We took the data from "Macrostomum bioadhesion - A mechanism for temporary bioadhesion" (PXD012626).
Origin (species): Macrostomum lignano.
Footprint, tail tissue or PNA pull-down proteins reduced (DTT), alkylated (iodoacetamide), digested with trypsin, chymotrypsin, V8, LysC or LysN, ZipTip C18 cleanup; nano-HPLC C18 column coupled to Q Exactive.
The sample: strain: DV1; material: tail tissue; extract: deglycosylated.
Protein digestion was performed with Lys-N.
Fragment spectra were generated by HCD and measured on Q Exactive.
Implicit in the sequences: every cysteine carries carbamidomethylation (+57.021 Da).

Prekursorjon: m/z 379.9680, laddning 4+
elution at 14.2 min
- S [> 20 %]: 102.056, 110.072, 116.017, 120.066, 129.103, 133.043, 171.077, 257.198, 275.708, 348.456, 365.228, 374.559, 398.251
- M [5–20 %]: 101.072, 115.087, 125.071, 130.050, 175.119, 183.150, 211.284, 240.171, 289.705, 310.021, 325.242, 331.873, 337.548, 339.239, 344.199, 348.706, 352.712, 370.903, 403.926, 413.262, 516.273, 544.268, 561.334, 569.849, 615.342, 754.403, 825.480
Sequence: KKKPIVCRQVCT - 0.90
Chemical formula: C64H117N21O17S2; Monoisotopic mass: 1515.8378 Da; Error: +3.4 ppm; Intensity explained: 43%; Bond coverage: 5 of 11; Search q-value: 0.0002; Measured neutral mass: 1515.843 Da; Stretches of unproven order: K3-R8
Ion assignments: 120.066 y(1) | 257.198 b(2) | 129.103 b(2)(2+) | 337.548 b(8)(3+) | 569.849 b(9)(2+) | 413.262 b(10)(3+) | 102.056 y(1)-H2O | 240.171 b(2)-NH3 | 289.705 b(5)-NH3(2+) | 339.239 b(6)-NH3(2+) | 561.334 b(9)-NH3(2+) | 544.268 VCRQ internal | 754.403 PIVCRQ internal | 101.072 imm Q | 133.043 imm C(cam)